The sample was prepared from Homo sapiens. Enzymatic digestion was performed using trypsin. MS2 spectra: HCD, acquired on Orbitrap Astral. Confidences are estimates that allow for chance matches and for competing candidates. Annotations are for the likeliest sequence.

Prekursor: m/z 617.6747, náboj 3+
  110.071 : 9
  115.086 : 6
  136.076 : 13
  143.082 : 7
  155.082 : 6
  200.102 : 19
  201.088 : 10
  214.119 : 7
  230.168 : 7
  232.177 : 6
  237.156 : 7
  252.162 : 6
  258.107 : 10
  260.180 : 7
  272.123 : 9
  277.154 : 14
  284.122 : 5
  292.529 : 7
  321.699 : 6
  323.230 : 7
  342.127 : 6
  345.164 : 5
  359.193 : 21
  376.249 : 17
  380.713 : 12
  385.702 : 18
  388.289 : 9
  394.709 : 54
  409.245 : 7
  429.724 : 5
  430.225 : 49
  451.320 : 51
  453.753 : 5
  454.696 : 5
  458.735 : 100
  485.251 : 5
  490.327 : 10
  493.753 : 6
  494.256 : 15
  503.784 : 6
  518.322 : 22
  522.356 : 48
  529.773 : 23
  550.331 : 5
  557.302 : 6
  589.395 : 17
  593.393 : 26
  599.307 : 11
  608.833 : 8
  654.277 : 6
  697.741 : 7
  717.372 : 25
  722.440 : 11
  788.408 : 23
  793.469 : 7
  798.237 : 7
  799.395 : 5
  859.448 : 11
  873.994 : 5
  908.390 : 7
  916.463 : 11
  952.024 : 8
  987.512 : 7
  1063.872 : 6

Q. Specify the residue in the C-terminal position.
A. Lysine, symbol K.

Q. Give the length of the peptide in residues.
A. 14 residues long.

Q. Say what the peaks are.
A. 451.320 y1 | 522.356 y2 | 593.393 y3 | 722.440 y4 | 793.469 y5 | 376.249 b1 | 717.372 b4 | 788.408 b5 | 859.448 b6 | 916.463 b7 | 987.512 b8 | 200.102 int. AAG | 214.119 int. AAA | 258.107 int. DAA | 272.123 int. AAE | 342.127 int. PED

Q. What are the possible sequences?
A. (+304.21)-APEDAAGAAAEAAK(+304.21)
Est. probability: 99%
Alternatives: none close

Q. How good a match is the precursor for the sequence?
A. The theoretical m/z is 617.6750, which gives an error of -0.4 ppm.

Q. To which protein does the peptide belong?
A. Cortactin-binding protein 2 (CTTNBP2, Q8WZ74), residues 15 to 28.